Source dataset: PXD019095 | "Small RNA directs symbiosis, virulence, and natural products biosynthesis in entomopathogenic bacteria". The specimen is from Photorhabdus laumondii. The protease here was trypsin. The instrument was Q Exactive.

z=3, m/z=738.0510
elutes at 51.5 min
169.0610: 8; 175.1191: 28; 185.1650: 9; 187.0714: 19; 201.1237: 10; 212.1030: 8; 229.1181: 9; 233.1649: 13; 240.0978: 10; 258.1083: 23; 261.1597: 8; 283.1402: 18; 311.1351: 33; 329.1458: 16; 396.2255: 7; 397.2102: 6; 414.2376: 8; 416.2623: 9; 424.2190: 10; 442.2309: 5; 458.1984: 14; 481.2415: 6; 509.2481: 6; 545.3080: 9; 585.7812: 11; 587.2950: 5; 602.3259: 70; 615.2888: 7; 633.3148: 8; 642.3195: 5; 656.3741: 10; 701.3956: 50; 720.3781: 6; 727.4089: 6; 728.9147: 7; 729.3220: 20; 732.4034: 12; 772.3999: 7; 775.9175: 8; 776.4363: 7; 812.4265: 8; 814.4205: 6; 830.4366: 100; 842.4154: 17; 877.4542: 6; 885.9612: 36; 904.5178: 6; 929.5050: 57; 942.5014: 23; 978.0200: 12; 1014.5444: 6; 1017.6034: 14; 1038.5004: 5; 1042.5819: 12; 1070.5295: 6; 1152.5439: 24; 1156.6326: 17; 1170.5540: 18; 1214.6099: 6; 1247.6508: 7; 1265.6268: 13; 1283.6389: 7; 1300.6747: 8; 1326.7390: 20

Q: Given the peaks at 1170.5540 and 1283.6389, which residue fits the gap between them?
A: The separation is 113.0849, consistent with leucine or isoleucine (L/I) at residue mass 113.0841.

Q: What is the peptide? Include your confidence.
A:
#1 EGAALGYSHGLNIVEVGEQIR, 0.99

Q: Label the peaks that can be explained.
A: 830.4366 y_7, 602.3259 y_5, 929.5050 y_8, 701.3956 y_6, 885.9612 y_16(2+), 311.1351 b_4-H2O, 175.1191 y_1, 1152.5439 b_12-H2O, 258.1083 b_3, 942.5014 y_17(2+), 1326.7390 y_12, 187.0714 b_2, 1170.5540 b_12, 1156.6326 y_10, 329.1458 b_4, 1265.6268 b_13-H2O, 732.4034 y_13(2+), 1042.5819 y_9, 978.0200 y_18(2+), 585.7812 b_12(2+), 240.0978 b_3-H2O, 424.2190 b_5-H2O, 201.1237 int(VE-CO), 416.2623 y_3, 545.3080 y_4, 229.1181 int(VE), 812.4265 y_7-H2O, 169.0610 b_2-H2O, 414.2376 a_5, 775.9175 y_14(2+), 633.3148 b_13-H2O(2+), 1283.6389 b_13, 877.4542 y_16-NH3(2+), 481.2415 b_6-H2O, 1038.5004 b_11-H2O, 642.3195 b_13(2+), 442.2309 b_5

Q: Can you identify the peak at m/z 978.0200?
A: The peak at m/z 978.0200 comes from y_18(2+), that is, the last 18 residues (ALGYSHGLNIVEVGEQIR), charge 2+.

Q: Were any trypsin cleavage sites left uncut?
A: No.

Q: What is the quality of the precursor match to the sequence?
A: Theoretical m/z = 738.0501, thus error = +1.3 ppm.

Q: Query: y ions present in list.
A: y1, y3, y4, y5, y6, y7, y8, y9, y10, y12, y13, y14, y16, y17 and y18.